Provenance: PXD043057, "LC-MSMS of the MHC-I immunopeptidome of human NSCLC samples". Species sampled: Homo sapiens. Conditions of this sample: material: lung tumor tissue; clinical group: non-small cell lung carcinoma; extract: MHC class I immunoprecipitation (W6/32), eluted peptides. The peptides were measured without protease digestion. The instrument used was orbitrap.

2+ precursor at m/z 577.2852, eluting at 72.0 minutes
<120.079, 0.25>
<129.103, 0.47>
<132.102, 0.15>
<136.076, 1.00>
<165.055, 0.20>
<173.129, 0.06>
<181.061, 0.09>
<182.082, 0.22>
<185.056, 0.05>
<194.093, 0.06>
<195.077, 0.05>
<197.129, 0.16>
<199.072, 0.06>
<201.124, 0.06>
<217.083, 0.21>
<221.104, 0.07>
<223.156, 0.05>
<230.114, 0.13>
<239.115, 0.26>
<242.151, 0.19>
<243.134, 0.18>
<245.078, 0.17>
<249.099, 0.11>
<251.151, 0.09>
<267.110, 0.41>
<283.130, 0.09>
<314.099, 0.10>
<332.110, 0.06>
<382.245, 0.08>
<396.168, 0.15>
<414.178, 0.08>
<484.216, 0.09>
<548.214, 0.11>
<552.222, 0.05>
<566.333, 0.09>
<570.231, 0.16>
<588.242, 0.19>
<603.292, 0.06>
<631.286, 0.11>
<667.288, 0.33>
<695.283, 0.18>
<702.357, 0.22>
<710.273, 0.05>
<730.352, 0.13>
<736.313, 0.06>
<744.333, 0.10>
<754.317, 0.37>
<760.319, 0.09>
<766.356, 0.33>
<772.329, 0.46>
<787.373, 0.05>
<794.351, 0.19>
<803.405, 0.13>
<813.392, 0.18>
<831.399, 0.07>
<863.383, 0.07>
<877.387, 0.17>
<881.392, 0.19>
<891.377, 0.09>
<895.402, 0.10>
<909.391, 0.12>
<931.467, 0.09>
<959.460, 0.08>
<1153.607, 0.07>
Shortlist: {"HEFSSPSHLL": "99%"}
PTMs: none | Molecular formula: C52H76N14O16 | Calculated monoisotopic mass: 1152.5564 Da | Error: -0.5 ppm | Matched intensity: 33% | Cleavages seen: 6 of 9 | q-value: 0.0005 | Taxon: Homo sapiens | Precursor neutral mass: 1152.556 Da | Stretches of unproven order: H1-E2, P6-S7
Explained peaks: 772.329 is b7, 267.110 is b2, 754.317 is b7-H2O, 667.288 is b6-H2O, 239.115 is a2, 588.242 is b5, 881.392 is a8, 570.231 is b5-H2O, 396.168 is b3-H2O, 132.102 is y1, 909.391 is b8, 249.099 is b2-H2O, 744.333 is a7, 891.377 is b8-H2O, 566.333 is y5, 414.178 is b3, 382.245 is y3